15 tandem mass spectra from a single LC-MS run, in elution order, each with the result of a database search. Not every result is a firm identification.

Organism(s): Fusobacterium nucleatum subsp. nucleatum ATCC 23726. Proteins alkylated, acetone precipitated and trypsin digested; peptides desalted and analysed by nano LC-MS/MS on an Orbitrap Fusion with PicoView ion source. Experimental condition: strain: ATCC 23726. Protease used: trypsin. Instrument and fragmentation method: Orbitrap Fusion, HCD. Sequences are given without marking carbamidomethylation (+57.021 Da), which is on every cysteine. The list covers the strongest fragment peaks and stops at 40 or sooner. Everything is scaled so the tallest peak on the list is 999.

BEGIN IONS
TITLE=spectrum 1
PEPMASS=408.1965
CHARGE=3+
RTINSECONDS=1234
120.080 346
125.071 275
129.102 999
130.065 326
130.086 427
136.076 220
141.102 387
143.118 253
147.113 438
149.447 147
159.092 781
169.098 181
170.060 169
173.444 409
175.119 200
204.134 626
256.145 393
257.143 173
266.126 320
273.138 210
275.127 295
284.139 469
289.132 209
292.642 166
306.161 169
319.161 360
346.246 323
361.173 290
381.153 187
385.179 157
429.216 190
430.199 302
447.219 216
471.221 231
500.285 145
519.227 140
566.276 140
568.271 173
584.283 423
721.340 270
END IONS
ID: APWFHHQN(deam)GK
Confidence: 0.99
Modifications: deamidation on N8
Peak labels:
147.11,y1
204.13,y2
319.16,y3
447.22,y4
584.28,y5
292.64,y5(2+)
721.34,y6
361.17,y6(2+)
169.10,b2
129.10,y1-H2O
130.09,y1-NH3
430.20,y4-NH3
519.23,y8-NH3(2+)
141.10,a2
256.15,internal-PW-CO
266.13,internal-HQ
275.13,internal-HH
284.14,internal-PW
381.15,internal-HQN(deam)
568.27,internal-PWFH
120.08,immonium F
159.09,immonium W

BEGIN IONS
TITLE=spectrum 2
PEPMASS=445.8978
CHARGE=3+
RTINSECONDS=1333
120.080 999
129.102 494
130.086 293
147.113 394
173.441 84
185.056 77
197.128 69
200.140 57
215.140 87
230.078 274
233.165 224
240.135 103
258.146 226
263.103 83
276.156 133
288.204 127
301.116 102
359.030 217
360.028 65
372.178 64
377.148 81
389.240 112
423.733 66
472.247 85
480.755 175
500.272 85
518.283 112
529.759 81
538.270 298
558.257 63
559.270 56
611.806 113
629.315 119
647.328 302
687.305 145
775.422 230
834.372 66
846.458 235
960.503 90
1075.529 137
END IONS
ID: IFN(deam)NAKEELEK
Confidence: 0.98
Modifications: deamidation on N3
Peak labels:
147.11,y1
276.16,y2
389.24,y3
518.28,y4
647.33,y5
775.42,y6
846.46,y7
423.73,y7(2+)
960.50,y8
480.76,y8(2+)
1075.53,y9
538.27,y9(2+)
611.81,y10(2+)
129.10,y1-H2O
130.09,y1-NH3
258.15,y2-H2O
500.27,y4-H2O
629.32,y5-H2O
529.76,y9-NH3(2+)
233.17,a2
200.14,internal-AK
230.08,internal-N(deam)N
263.10,internal-FN(deam)
301.12,internal-N(deam)NA
372.18,internal-EEL
377.15,internal-FN(deam)N
120.08,immonium F

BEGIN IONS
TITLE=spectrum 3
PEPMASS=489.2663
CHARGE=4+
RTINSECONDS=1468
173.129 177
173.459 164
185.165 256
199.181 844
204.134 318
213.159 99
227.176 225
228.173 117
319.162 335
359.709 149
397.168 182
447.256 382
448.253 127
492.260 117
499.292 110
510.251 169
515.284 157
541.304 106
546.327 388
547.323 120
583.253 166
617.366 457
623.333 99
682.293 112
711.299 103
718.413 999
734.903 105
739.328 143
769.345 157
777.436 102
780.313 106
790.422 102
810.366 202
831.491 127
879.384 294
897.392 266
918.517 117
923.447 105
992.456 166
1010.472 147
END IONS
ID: IIVCHLGN(deam)GASITAVKDGK
Confidence: 0.90
Modifications: deamidation on N8
Peak labels:
204.13,y2
319.16,y3
447.26,y4
546.33,y5
617.37,y6
718.41,y7
359.71,y7(2+)
831.49,y8
918.52,y9
734.90,y15(2+)
227.18,b2
623.33,b5
515.28,y11-NH3(2+)
510.25,b10-NH3(2+)
199.18,a2
185.17,internal-IV-CO
213.16,internal-IV
228.17,internal-VK
397.17,internal-VCH

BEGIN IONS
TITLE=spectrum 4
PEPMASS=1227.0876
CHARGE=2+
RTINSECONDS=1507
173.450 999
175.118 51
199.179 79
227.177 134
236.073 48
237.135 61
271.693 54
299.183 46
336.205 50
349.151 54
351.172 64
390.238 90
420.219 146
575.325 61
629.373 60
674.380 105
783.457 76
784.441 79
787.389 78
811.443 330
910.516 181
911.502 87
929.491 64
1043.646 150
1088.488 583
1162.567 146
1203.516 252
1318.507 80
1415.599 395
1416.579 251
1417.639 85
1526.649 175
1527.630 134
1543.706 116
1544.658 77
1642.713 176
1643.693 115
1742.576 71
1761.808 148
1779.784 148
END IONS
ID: ILYANVHVQPDN(deam)SYSTTESGTR
Confidence: 0.99
Modifications: deamidation on N12
Peak labels:
175.12,y1
420.22,y4
1088.49,y10
1203.52,y11
1415.60,y13
1642.71,y15
1779.78,y16
227.18,b2
390.24,b3
575.33,b5
674.38,b6
811.44,b7
910.52,b8
1526.65,y14-NH3
199.18,a2
783.46,a7
237.14,internal-VH
336.21,internal-VHV
349.15,internal-YAN

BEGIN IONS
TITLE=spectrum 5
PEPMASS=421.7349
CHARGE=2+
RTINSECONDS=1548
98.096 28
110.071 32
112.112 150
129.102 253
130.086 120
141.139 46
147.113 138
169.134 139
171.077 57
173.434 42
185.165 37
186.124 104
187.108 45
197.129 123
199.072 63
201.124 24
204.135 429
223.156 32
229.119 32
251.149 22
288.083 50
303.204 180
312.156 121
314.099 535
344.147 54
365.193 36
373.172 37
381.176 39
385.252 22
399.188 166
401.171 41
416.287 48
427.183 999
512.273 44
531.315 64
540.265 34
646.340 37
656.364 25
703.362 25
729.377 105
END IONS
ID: (+26)-IGDDLVGK
Confidence: 0.90
Modifications: an acetaldehyde adduct on the N-terminus
Peak labels:
147.11,y1
204.14,y2
303.20,y3
416.29,y4
531.32,y5
646.34,y6
703.36,y7
197.13,b2
312.16,b3
427.18,b4
540.27,b5
129.10,y1-H2O
130.09,y1-NH3
186.12,y2-H2O
187.11,y2-NH3
112.11,a1
169.13,a2
399.19,a4
512.27,a5
201.12,internal-DL-CO
229.12,internal-DL
288.08,internal-GDD
344.15,internal-DDL

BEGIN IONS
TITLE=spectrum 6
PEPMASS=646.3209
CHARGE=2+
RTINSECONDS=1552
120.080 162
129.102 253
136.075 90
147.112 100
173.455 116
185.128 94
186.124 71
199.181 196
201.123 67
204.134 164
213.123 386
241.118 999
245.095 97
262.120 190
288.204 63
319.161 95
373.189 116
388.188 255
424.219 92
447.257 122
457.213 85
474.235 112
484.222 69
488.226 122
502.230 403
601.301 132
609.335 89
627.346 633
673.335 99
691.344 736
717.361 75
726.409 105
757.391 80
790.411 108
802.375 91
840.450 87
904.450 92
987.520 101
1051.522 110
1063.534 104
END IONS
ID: (+26)-VDFNVPM(ox)KDGK
Confidence: 0.85
Modifications: an acetaldehyde adduct on the N-terminus and oxidation on M7
Peak labels:
147.11,y1
204.13,y2
319.16,y3
447.26,y4
691.34,y6
790.41,y7
904.45,y8
1051.52,y9
241.12,b2
388.19,b3
502.23,b4
601.30,b5
129.10,y1-H2O
186.12,y2-H2O
627.35,y6-CH4SO
673.34,y6-H2O
726.41,y7-CH4SO
987.52,y9-CH4SO
484.22,b4-H2O
213.12,a2
474.24,a4
245.10,internal-PM(ox)
262.12,internal-FN
373.19,internal-PM(ox)K
120.08,immonium F

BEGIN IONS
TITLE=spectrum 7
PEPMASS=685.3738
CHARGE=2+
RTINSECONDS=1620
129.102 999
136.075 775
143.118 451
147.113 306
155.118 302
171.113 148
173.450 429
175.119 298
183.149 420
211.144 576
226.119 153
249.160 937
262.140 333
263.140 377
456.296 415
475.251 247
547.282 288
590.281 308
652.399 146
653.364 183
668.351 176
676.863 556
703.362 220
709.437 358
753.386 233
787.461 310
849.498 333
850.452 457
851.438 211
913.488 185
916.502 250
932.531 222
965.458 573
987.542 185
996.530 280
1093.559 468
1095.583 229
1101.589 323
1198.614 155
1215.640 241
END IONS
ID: (+26)-KNNAESGIELLR
Confidence: 0.70
Peak labels:
175.12,y1
787.46,y7
916.50,y8
987.54,y9
1101.59,y10
1215.64,y11
155.12,b1
1198.61,y11-NH3
676.86,precursor-NH3(2+)

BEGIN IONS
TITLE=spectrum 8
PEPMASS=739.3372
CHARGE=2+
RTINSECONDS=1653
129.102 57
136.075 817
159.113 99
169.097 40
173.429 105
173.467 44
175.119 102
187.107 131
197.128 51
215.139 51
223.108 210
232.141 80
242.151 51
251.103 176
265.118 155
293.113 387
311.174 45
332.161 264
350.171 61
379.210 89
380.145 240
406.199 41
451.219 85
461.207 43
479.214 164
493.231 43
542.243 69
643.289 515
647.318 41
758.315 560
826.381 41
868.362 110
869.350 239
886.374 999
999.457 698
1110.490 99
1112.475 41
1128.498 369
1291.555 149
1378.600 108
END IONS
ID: VSYEIQDTM(diox)FGR
Confidence: 0.90
Modifications: dioxidation on M9
Peak labels:
175.12,y1
232.14,y2
379.21,y3
542.24,y4
643.29,y5
758.32,y6
886.37,y7
999.46,y8
1128.50,y9
1291.56,y10
1378.60,y11
187.11,b2
350.17,b3
479.21,b4
868.36,y7-H2O
869.35,y7-NH3
1110.49,y9-H2O
169.10,b2-H2O
332.16,b3-H2O
461.21,b4-H2O
159.11,a2
451.22,a4
223.11,internal-SY-CO
242.15,internal-IQ
251.10,internal-SY
265.12,internal-YE-CO
293.11,internal-YE
380.15,internal-SYE
406.20,internal-YEI
493.23,internal-SYEI
136.08,immonium Y

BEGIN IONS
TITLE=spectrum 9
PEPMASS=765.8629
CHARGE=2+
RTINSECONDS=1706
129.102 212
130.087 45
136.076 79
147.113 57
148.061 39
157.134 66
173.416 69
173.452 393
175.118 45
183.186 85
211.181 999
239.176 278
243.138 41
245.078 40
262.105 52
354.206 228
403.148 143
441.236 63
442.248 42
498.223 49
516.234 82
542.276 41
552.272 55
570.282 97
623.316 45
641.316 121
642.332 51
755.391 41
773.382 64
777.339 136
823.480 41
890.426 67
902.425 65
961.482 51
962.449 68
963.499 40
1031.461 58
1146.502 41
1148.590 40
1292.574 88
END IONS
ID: (+26)-VIDSEALKEEENE
Confidence: 0.90
Modifications: an acetaldehyde adduct on the N-terminus
Peak labels:
148.06,y1
262.11,y2
777.34,y6
890.43,y7
1292.57,y11
239.18,b2
354.21,b3
441.24,b4
570.28,b5
641.32,b6
245.08,y2-NH3
552.27,b5-H2O
623.32,b6-H2O
211.18,a2
403.15,internal-DSEA
516.23,internal-KEEE

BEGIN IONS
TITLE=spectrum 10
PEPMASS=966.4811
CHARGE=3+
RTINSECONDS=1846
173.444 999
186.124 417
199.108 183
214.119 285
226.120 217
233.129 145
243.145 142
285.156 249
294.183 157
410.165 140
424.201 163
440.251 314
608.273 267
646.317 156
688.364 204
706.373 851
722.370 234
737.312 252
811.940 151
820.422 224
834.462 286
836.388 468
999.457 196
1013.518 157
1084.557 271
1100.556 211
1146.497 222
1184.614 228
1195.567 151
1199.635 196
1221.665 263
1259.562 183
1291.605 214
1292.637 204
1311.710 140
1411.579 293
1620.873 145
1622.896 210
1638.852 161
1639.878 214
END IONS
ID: not identified

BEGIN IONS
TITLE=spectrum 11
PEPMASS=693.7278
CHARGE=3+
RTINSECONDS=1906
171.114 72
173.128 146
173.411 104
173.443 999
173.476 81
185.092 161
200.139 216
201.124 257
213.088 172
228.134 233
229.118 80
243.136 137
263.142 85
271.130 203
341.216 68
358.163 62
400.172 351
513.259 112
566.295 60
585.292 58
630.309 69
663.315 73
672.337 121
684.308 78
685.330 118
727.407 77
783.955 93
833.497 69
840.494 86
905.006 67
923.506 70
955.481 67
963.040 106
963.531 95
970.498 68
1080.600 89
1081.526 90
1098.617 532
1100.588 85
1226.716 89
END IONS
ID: (ac)-IDEIINIKPEIDRVEIK
Confidence: 0.40
Peak labels:
1098.62,y9
1226.72,y10
783.96,y13(2+)
271.13,b2
400.17,b3
513.26,b4
1080.60,y9-H2O
243.14,a2
341.22,internal-IIN
358.16,internal-DEI

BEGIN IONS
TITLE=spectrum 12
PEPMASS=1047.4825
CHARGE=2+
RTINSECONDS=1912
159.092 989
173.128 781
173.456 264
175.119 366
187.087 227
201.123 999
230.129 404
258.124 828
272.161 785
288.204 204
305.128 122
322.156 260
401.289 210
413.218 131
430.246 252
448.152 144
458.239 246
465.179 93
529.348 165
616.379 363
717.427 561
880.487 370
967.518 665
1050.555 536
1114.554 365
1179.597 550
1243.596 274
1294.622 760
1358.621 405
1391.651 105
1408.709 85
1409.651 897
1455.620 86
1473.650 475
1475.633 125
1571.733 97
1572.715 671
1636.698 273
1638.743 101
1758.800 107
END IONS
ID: TVAWYDN(deam)EM(ox)SYTSQLIR
Confidence: 0.99
Modifications: deamidation on N7 and oxidation on M9
Peak labels:
175.12,y1
288.20,y2
401.29,y3
529.35,y4
616.38,y5
717.43,y6
880.49,y7
967.52,y8
1114.55,y9
1243.60,y10
1358.62,y11
1473.65,y12
1636.70,y13
201.12,b2
272.16,b3
458.24,b4
1050.56,y9-CH4SO
1179.60,y10-CH4SO
1294.62,y11-CH4SO
1409.65,y12-CH4SO
1572.72,y13-CH4SO
1758.80,y14-CH4SO
173.13,a2
430.25,a4
230.13,internal-AW-CO
258.12,internal-AW
465.18,internal-WYD
159.09,immonium W

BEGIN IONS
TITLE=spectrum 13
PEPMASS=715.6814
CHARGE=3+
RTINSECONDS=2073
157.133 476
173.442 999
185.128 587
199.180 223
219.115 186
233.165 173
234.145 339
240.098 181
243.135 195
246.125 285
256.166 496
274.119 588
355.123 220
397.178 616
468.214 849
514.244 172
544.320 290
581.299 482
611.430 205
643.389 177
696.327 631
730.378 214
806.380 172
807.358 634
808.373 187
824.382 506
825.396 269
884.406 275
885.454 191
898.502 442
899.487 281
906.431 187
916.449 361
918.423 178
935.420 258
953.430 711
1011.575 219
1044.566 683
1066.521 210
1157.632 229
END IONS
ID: ALAFAQQADYLEQDLAM(diox)SK
Confidence: 0.90
Modifications: dioxidation on M17
Peak labels:
234.15,y2
397.18,y3
468.21,y4
581.30,y5
696.33,y6
824.38,y7
953.43,y8
1066.52,y9
185.13,b2
256.17,b3
730.38,b7
916.45,b9
806.38,y7-H2O
807.36,y7-NH3
935.42,y8-H2O
157.13,a2
219.12,internal-AF
243.14,internal-LE

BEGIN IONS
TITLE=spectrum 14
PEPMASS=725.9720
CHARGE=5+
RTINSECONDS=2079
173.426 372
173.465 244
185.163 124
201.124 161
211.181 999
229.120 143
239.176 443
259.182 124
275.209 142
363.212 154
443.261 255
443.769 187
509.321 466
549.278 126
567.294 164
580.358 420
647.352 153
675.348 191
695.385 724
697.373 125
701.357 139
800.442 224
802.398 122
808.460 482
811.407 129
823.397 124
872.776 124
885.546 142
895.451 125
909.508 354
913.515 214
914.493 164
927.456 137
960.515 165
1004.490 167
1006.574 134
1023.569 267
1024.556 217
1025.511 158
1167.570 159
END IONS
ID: (+26)-VLNDKFGIVEGLM(ox)TTIHAYTNDQNTLDAPHKK
Confidence: 0.35
Peak labels:
275.21,y2
509.32,y4
580.36,y5
695.39,y6
808.46,y7
909.51,y8
1023.57,y9
239.18,b2
800.44,b7
913.52,b8
1025.51,y18-NH3(2+)
211.18,a2
201.12,internal-VE-CO
229.12,internal-VE
363.21,internal-PHK

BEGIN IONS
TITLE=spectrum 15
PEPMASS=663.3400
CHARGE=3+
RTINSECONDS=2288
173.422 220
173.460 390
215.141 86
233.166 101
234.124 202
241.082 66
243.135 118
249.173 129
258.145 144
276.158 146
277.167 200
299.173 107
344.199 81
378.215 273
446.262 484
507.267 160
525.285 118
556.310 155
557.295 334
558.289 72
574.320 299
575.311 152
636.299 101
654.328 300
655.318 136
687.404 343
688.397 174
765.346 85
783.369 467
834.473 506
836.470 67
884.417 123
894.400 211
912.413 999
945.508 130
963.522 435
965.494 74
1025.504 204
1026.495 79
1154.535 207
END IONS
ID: (+26)-LHTFEEEIEFIQGLEK
Confidence: 0.85
Modifications: an acetaldehyde adduct on the N-terminus
Peak labels:
276.16,y2
446.26,y4
574.32,y5
687.40,y6
834.47,y7
963.52,y8
277.17,b2
378.22,b3
525.29,b4
654.33,b5
783.37,b6
912.41,b7
1025.50,b8
1154.54,b9
258.15,y2-H2O
556.31,y5-H2O
557.30,y5-NH3
945.51,y8-H2O
507.27,b4-H2O
894.40,b7-H2O
249.17,a2
884.42,a7
215.14,internal-EI-CO
243.14,internal-EI
299.17,internal-IQG